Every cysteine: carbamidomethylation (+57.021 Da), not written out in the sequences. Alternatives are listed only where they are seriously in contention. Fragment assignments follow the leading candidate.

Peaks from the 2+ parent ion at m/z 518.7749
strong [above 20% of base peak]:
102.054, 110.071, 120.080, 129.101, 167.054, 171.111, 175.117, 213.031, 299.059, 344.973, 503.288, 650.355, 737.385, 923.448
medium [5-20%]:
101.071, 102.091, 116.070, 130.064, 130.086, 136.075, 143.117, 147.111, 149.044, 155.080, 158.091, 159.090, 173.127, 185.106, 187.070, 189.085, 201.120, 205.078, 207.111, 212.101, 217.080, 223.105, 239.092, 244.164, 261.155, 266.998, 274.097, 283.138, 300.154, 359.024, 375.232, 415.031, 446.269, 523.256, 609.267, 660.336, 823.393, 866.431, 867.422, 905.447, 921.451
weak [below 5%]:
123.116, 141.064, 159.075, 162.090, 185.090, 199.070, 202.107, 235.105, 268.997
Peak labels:
503.288 y(5)
923.448 y(9)
737.385 y(7)
120.080 imm(F)
650.355 y(6)
171.111 b(2)
175.117 y(1)
102.054 imm(E)
143.117 a(2)
866.431 y(8)
446.269 y(4)
375.232 y(3)
300.154 b(3)
158.091 y(1)-NH3
905.447 y(9)-H2O
Match: LGESFGASLR
Certainty: 0.99
Mods: none
Cleavages seen: 8 of 9
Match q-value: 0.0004
Protein: Large ribosomal subunit protein mL44 (DASC09_051150, A0AAV5QUB6)
Location: 276-285
Neutral mass: 1035.535 Da
Order not shown by the fragments: S8-L9

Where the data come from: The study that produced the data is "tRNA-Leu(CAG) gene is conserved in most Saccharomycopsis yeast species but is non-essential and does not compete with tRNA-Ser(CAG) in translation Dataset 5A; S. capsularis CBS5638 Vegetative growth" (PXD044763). Organism of origin: Saccharomycopsis capsularis. Experimental condition: strain: CBS5638; material: cells; time: 3 days (vegetative growth); medium: YPD agar. The protease used was trypsin. The mass spectrometer used for acquisition was Q Exactive. Multiply charged fragments may be listed at their singly charged m/z, since the data were charge-deconvoluted.